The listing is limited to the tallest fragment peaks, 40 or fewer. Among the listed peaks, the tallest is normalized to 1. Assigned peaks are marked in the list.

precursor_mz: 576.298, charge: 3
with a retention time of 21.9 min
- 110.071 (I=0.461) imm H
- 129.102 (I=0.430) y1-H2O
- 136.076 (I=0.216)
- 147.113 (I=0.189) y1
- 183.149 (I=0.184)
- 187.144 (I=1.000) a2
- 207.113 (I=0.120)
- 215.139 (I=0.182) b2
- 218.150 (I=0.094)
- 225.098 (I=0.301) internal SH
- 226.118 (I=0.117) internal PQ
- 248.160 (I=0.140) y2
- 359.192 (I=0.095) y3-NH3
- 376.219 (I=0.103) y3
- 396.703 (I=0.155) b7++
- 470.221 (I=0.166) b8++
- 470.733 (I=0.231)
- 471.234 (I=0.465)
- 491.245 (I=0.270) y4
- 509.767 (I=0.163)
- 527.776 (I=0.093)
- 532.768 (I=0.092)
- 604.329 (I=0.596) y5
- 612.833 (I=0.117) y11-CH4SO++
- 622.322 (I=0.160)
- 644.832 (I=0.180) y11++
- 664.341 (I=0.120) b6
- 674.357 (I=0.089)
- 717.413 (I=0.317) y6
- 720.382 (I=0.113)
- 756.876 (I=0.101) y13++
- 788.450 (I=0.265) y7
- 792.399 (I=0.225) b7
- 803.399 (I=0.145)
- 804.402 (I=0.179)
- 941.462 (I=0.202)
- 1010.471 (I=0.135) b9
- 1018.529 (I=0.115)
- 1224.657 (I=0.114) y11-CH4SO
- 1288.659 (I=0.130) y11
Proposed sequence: TLSHPQQM(ox)ALLDQTK (prob. 99%)
Calculated mass: 1725.8720 Da
Intensity explained: 69%
Cleavages seen: 11 of 14
Residues whose order the peaks leave open: T1-L2, S3-H4, P5-Q6

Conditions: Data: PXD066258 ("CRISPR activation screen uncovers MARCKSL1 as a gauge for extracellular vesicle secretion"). Material from Homo sapiens was analysed. The peptides come from proteins digested with trypsin. The data were collected using HCD fragmentation.